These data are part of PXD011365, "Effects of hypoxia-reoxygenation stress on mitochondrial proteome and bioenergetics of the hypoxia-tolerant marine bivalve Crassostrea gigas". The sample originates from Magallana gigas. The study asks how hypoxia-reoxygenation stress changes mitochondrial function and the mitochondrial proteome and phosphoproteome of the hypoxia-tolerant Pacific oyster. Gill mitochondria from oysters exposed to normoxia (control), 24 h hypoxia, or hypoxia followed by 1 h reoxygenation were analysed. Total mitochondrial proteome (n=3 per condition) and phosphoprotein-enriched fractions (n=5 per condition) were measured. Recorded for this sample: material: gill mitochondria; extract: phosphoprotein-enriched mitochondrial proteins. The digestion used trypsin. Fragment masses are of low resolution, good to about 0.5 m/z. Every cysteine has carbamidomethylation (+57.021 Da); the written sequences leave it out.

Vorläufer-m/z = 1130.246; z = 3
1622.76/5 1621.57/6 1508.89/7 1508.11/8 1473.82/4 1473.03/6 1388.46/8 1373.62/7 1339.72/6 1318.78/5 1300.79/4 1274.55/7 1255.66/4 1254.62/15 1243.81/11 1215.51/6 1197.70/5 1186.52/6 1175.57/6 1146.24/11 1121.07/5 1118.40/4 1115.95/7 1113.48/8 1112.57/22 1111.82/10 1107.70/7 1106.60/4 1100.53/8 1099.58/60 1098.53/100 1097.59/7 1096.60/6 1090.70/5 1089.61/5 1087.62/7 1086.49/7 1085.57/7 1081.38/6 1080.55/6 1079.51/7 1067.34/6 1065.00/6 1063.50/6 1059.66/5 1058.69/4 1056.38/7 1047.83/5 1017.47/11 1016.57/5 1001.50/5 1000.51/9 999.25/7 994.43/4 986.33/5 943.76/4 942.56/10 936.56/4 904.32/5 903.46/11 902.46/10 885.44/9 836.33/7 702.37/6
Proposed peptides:
#1 ISLEVM(+15.99)TLNPVCESVETSEGVPVTVTGVAQVK 90%
Modifications: oxidation on M6 | Explained intensity: 48% | Backbone bonds with an ion: 8 of 31 | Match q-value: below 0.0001 | Observed mass: 3387.716 Da | Residues the ladder does not order: I1-L8, P10-C12, E13-E19, P22-V23, T24-V25, T26-K32
Identified fragments: [(702.37, "y7+"), (885.44, "b8-H2O+ or y9-NH3+"), (902.46, "y9+"), (903.46, "b8+"), (904.32, "b8+ 13C"), (1000.51, "b9-NH3+"), (1017.47, "b9+"), (1098.53, "y11+"), (1099.58, "y11+ 13C"), (1146.24, "b21++"), (1186.52, "y23++"), (1197.70, "y12+"), (1243.81, "y24++"), (1254.62, "y13+"), (1255.66, "y13+ 13C"), (1373.62, "b12+")]